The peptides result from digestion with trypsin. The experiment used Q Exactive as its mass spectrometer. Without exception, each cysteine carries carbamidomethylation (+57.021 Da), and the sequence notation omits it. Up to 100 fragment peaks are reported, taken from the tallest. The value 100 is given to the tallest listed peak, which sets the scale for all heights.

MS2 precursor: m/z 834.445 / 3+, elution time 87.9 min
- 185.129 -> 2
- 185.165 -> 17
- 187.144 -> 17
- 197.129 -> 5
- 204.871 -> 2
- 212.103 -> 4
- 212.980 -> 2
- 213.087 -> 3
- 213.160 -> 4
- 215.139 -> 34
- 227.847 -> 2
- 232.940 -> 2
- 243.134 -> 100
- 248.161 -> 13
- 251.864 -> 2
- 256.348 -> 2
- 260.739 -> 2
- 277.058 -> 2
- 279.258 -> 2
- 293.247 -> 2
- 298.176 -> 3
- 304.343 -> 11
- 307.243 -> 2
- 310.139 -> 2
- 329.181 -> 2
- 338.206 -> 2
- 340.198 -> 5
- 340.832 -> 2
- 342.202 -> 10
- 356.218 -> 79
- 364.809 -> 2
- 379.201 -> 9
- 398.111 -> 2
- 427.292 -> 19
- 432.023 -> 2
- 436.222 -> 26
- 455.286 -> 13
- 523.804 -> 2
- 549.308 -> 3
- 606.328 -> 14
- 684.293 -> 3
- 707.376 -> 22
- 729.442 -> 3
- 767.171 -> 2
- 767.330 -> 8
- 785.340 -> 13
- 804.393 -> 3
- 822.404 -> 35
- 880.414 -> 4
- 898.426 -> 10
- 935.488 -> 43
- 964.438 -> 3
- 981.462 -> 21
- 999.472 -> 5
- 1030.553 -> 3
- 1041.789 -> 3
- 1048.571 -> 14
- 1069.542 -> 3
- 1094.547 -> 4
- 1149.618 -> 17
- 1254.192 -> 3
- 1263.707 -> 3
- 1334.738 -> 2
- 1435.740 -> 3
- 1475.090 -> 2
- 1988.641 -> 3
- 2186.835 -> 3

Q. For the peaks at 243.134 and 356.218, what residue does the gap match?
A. That is a gap of 113.084, so it matches leucine or isoleucine (L/I) (residue mass 113.084).

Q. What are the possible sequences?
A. IELVPNKDDNTLTILDTGIGMTK
Certainty: 99%
Other possibilities: none

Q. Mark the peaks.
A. {"185.165": "internal-LV-CO", "197.129": "internal-VP", "212.103": "internal-PN", "213.160": "internal-LV", "215.139": "a(2)", "243.134": "b(2)", "248.161": "y(2)", "329.181": "internal-NTL", "338.206": "b(3)-H2O", "340.198": "internal-PNK", "342.202": "internal-ELV", "356.218": "b(3)", "379.201": "y(3)", "427.292": "a(4)", "436.222": "y(4)", "455.286": "b(4)", "549.308": "y(5)", "606.328": "y(6)", "684.293": "internal-PNKDDN", "707.376": "y(7)", "804.393": "y(8)-H2O", "822.404": "y(8)", "935.488": "y(9)", "1030.553": "y(10)-H2O", "1048.571": "y(10)", "1149.618": "y(11)", "1435.740": "b(13)-H2O"}

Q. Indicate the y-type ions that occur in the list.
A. y2, y3, y4, y5, y6, y7, y8, y9, y10 and y11.

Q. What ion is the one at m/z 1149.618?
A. m/z 1149.618 represents y(11), namely the last 11 residues (TILDTGIGMTK), charge 1+.

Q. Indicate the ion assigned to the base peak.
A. m/z 243.134 is b(2): the first 2 residues (IE), charge 1+.

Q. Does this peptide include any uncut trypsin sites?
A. Missed cleavage count: 1; located after K7.